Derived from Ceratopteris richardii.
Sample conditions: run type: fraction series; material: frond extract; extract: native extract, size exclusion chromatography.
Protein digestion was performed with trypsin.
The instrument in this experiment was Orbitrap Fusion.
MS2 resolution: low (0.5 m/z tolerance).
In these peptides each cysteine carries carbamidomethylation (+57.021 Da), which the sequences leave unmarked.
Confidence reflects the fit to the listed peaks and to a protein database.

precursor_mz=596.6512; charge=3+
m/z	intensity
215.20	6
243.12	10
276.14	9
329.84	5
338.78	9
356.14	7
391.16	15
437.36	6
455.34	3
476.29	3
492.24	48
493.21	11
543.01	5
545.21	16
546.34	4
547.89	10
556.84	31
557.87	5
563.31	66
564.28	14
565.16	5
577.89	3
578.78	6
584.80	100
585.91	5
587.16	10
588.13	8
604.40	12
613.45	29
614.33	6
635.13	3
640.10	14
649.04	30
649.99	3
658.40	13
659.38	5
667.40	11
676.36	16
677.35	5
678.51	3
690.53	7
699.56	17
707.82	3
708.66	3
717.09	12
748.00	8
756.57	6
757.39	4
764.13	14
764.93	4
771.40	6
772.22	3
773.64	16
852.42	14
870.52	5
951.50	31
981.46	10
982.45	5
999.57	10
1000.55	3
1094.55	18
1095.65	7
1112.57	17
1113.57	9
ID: ELLVGKDDELLATDTR
Probability correct: 99%
Other candidates: nothing close
PTMs: none
Calculated mass: 1786.9313 Da
Bond coverage: 10 of 15
Species: Ceratopteris richardii
Neutral mass: 1786.932 Da
Explained peaks:
215.20	6	a2
243.12	10	b2
276.14	9	y2
329.84	5	unknown
338.78	9	y6^2+
356.14	7	b3
391.16	15	y3
437.36	6	b4-H2O
455.34	3	b4
476.29	3	unknown
492.24	48	y4
493.21	11	y4 iso1
543.01	5	unknown
545.21	16	y5-H2O
546.34	4	unknown
547.89	10	b10-H2O^2+ or y15-H2O^3+
556.84	31	b10^2+
557.87	5	unknown
563.31	66	y5
564.28	14	y5 iso1
565.16	5	unknown
577.89	3	unknown
578.78	6	unknown
584.80	100	unknown
585.91	5	unknown
587.16	10	unknown
588.13	8	unknown
604.40	12	b11-H2O^2+
613.45	29	b11^2+
614.33	6	unknown
635.13	3	unknown
640.10	14	unknown
649.04	30	b12^2+
649.99	3	unknown
658.40	13	y12-H2O^2+ or y6-H2O
659.38	5	unknown
667.40	11	y12^2+
676.36	16	y6
677.35	5	y6 iso1
678.51	3	unknown
690.53	7	unknown
699.56	17	b13^2+
707.82	3	y13-H2O^2+
708.66	3	unknown
717.09	12	y13^2+
748.00	8	b14-H2O^2+
756.57	6	unknown
757.39	4	unknown
764.13	14	unknown
764.93	4	unknown
771.40	6	y7-H2O
772.22	3	y7-H2O iso1
773.64	16	y14^2+
852.42	14	b8-H2O
870.52	5	b8
951.50	31	unknown
981.46	10	b9-H2O
982.45	5	unknown
999.57	10	b9
1000.55	3	b9 iso1
1094.55	18	b10-H2O
1095.65	7	b10-H2O iso1
1112.57	17	b10
1113.57	9	b10 iso1